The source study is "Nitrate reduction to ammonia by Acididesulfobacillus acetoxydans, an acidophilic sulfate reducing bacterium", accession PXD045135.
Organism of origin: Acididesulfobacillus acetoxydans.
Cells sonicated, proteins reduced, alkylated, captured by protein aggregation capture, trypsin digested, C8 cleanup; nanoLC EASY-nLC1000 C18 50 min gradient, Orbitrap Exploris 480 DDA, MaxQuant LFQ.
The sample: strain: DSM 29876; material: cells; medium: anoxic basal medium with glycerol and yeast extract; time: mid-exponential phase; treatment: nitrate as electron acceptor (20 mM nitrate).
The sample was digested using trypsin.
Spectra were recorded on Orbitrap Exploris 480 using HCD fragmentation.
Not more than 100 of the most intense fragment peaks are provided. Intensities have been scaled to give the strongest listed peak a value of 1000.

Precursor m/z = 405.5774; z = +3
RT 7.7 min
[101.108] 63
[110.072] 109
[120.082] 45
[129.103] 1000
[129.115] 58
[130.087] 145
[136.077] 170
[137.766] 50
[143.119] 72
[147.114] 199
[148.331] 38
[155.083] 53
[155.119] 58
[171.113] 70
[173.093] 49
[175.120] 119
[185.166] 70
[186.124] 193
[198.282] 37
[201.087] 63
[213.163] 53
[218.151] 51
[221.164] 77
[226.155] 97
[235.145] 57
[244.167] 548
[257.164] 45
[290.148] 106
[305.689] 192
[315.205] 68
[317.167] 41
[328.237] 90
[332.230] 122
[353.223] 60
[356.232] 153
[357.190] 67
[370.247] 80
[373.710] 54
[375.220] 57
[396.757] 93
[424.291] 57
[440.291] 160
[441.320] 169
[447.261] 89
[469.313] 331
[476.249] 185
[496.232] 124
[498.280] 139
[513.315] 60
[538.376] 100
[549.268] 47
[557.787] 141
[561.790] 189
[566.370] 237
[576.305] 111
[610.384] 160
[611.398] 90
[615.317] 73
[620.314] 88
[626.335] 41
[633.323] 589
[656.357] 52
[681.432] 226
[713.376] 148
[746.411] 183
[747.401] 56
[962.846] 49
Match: GKGIILGEDGKK
Reliability: 0.99
Modified residues: none
Elemental formula: C53H95N15O17
Theoretical neutral mass: 1213.7030 Da
Explained intensity: 44%
Bond coverage: 8 of 11
Protein: CRISPR type III-associated RAMP protein Cmr6 (DEACI_0428, A0A8S0X0X0)
Residues: 19-30
Measured neutral mass: 1213.710 Da
Peak identities: 101.11 -> imm. K | 129.10 -> y1-H2O | 130.09 -> y1-NH3 | 147.11 -> y1 | 186.12 -> b2 | 226.16 -> b5-H2O++ | 315.21 -> y3-NH3 | 317.17 -> y6++ | 328.24 -> a4 | 332.23 -> y3 | 356.23 -> b4 | 373.71 -> y7++ | 441.32 -> a5 | 447.26 -> y4 | 469.31 -> b5 | 576.31 -> y5 | 615.32 -> y6-H2O | 633.32 -> y6 | 746.41 -> y7
Probable second peptide in the scan: KAGIPVPK, charge 2, m/z 405.27; its peaks: 244.17 -> y2 | 257.16 -> b3 | 370.25 -> b4 | 440.29 -> y4 | 566.37 -> b6 | 681.43 -> y7